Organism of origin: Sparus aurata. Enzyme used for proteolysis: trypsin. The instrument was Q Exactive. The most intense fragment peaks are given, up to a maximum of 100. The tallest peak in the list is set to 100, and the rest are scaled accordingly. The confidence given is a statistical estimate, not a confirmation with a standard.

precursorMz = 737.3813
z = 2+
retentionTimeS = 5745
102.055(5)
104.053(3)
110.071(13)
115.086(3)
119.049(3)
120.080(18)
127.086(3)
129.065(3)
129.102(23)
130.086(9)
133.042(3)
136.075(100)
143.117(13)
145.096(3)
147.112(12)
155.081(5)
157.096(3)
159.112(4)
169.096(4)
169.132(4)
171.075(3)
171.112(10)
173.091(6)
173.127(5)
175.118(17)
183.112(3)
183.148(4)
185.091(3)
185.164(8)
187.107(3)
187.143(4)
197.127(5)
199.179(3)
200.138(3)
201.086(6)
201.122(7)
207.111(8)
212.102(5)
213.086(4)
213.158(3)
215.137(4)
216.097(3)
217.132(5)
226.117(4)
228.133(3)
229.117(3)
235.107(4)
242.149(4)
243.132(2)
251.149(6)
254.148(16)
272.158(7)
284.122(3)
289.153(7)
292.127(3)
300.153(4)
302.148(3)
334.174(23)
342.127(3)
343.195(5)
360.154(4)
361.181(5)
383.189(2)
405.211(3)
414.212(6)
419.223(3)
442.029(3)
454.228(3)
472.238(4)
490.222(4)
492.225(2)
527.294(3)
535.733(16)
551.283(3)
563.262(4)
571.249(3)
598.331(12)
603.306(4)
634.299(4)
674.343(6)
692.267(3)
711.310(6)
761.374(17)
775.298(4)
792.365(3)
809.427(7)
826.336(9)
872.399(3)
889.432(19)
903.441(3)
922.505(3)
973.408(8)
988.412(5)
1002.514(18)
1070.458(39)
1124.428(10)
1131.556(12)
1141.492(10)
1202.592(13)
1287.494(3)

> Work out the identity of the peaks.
{"175.118": "y1 +R", "361.181": "y3 +AD", "490.222": "y4 +E", "603.306": "y5 +L", "674.343": "y6 +A", "761.374": "y7 +S", "889.432": "y8 +Q", "1002.514": "y9 +L", "1131.556": "y10 +E", "1202.592": "y11 +A", "173.091": "b2 +AT", "272.158": "b3 +V", "343.195": "b4 +A", "472.238": "b5 +E", "872.399": "y8-17", "155.081": "b2-18", "254.148": "b3-18", "454.228": "b5-18", "145.096": "a2", "300.153": "internal VAE", "102.055": "imm E"}

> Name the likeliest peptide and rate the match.
ATVAELQSALEADR - almost certain

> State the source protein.
Rho GTPase activating protein 25 (arhgap25, A0A671XSM3), residues 586 to 599.

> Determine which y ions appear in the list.
y1, y3, y4, y5, y6, y7, y8, y9, y10 and y11.

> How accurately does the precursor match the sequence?
The deviation from the calculated m/z of 737.3808 is +0.7 ppm.

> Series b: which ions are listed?
b2, b3, b4 and b5.